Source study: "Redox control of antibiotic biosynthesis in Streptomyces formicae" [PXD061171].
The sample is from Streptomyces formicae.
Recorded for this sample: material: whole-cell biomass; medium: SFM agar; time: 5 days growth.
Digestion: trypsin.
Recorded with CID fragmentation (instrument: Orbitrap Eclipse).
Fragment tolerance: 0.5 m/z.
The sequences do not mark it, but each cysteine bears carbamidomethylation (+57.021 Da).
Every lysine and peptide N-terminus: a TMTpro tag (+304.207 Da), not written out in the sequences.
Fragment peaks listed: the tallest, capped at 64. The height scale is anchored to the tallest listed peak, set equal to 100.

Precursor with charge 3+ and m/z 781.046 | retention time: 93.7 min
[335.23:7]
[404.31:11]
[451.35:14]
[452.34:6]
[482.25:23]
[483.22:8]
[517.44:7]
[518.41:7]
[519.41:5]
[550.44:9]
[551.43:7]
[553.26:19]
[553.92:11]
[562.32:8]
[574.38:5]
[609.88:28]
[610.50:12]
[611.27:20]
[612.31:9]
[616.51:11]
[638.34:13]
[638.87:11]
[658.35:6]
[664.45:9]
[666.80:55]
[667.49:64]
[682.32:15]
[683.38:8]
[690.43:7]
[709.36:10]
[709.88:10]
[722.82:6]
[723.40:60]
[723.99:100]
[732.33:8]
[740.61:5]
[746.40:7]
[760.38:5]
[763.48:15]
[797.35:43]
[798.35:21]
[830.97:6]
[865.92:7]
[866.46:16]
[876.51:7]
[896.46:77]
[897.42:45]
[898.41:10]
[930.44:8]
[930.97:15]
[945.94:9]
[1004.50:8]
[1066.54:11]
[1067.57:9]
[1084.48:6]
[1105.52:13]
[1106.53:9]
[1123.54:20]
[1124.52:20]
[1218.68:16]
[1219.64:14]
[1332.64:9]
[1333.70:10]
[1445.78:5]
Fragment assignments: 335.23 is y2 | 482.25 is y3 | 611.27 is y4 | 682.32 is y5 | 797.35 is y6 | 896.46 is y7 | 1066.54 is y9 | 1123.54 is y10 | 562.32 is y10(2+) | 404.31 is b1 | 518.41 is b2 | 690.43 is b4 | 876.51 is b5 | 1105.52 is b7 | 1218.68 is b8 | 638.34 is b9(2+) | 1332.64 is b10 | 666.80 is b10(2+) | 1445.78 is b11 | 723.40 is b11(2+) | 865.92 is b14(2+) | 930.44 is b15(2+) | 1084.48 is b17(2+) | 553.26 is y10-18(2+) or b7(2+) | 609.88 is y11-18(2+) or b8(2+) | 483.22 is y3 isotope | 612.31 is y4 isotope | 683.38 is y5 isotope | 798.35 is y6 isotope | 897.42 is y7 isotope | 1067.57 is y9 isotope | 1106.53 is b7 isotope | 1219.64 is b8 isotope
Peptide matches:
  VNGDWNDLGGIVDAEFCR, 99%
Calculated monoisotopic mass: 2340.1129 Da; Matched intensity: 59%; Bonds covered: 15 of 17; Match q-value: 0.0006; From protein: D-alanyl-D-alanine carboxypeptidase (KY5_2683c, A0A291Q7J8); Organism: Streptomyces formicae; Neutral mass: 2340.116 Da; Cleavage: one end was not made by the enzyme; Residues the ladder does not order: G3-D4, N6-D7